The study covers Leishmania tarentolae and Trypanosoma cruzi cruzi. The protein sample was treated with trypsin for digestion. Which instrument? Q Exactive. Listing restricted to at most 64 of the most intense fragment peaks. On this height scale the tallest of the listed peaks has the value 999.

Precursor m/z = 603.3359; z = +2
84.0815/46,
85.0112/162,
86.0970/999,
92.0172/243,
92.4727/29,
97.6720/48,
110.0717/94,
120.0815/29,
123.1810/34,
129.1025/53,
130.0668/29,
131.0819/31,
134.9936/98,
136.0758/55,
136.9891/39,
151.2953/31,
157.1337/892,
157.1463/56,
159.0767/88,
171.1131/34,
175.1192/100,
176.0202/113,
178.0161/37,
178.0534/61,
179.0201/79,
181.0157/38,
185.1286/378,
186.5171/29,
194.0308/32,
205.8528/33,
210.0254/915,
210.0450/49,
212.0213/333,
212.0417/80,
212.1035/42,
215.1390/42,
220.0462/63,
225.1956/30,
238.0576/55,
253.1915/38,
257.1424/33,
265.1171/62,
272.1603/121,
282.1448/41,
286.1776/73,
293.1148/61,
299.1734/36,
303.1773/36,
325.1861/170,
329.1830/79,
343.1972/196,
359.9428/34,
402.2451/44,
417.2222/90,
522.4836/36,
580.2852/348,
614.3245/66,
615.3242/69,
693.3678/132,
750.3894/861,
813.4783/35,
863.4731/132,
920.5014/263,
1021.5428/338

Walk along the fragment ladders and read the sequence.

The precursor at m/z 603.3359 with charge 2+ has a neutral mass of 1204.657 Da.

For the y series, read from the C-terminus and start from water plus a proton (19.018):
y1 175.1192: +156.1014 = R
y2 303.1773: +128.0581 = Q
y3 417.2222: +114.0449 = N
y4 580.2852: +163.0630 = Y
y5 693.3678: +113.0826 = L/I
y6 750.3894: +57.0216 = G
y7 863.4731: +113.0837 = L/I
y8 920.5014: +57.0283 = G
y9 1021.5428: +101.0414 = T
MH+ - last y ion: 184.12 = tentatively A + L/I, order unknown

b ions read from the N-terminal end; the starting point is a proton (1.007):
b2 185.1286: +184.1213 = tentatively A + L/I, order unknown
b3 286.1776: +101.0490 = T
b4 343.1972: +57.0196 = G

Partial sequence: [184.1213]TGLGLYNQR. Read L as L or I.

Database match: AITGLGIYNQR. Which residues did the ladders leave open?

- AI: calculated 184.121, observed 184.1213
The peptide's calculated mass is 1204.656 Da.

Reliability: 0.99
Peak labels:
- 86.0970: imm. L/I
- 131.0819: internal-TG-CO
- 136.0758: imm. Y
- 157.1337: a2
- 159.0767: internal-TG
- 171.1131: internal-GL
- 175.1192: y1
- 185.1286: b2
- 215.1390: internal-IT
- 272.1603: internal-ITG
- 286.1776: b3
- 303.1773: y2
- 325.1861: b4-H2O
- 329.1830: internal-TGLG
- 343.1972: b4
- 417.2222: y3
- 580.2852: y4
- 693.3678: y5
- 750.3894: y6
- 863.4731: y7
- 920.5014: y8
- 1021.5428: y9